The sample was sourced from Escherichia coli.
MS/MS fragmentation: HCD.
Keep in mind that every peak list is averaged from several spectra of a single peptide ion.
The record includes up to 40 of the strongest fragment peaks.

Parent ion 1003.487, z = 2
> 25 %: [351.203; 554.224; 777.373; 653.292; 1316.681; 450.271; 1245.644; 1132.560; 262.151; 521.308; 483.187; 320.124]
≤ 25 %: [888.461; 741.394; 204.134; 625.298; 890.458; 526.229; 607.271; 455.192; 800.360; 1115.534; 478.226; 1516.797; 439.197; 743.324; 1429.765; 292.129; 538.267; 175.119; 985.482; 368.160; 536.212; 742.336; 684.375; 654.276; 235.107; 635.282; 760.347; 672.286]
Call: TGN[+0.9840]TDSLALQNIGLETDSR
Conf.: high, 99%
Calculated monoisotopic mass: 2004.9600 Da
Explained intensity: 36%
Bonds covered: 11 of 18
Protein's organism: Escherichia coli
Order taken from the database: T1-D5, Q10-N11, G13-L14, T16-D17
Annotated peaks: y1 = 175.12, y2 = 262.15, y4 = 478.23, y5 = 607.27, b7-H2O = 672.29, b8-H2O = 743.32, y7-NH3 = 760.35, y7 = 777.37, y8 = 890.46, y10-NH3 = 1115.53, y10 = 1132.56, y11 = 1245.64, y12 = 1316.68, y13 = 1429.77, y14 = 1516.80